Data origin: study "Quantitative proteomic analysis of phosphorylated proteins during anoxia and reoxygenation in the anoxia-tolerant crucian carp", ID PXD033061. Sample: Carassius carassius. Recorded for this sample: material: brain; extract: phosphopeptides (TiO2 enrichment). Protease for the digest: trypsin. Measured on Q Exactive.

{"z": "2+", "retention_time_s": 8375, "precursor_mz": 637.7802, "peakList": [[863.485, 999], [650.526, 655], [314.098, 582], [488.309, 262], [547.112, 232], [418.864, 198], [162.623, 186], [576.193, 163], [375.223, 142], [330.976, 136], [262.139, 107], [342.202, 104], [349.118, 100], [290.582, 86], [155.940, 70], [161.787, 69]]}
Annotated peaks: 262.139 y2 | 314.098 b3-H3PO4 | 342.202 internal DIL | 375.223 y3 | 488.309 y4 | 576.193 b5-H3PO4 | 863.485 y7
Candidates:
1) S(+79.97)DEFDILLDK (prob. 99%)
Modified residues: phosphorylation on S1; Monoisotopic mass: 1273.5479 Da; Cleavage: one end was not made by the enzyme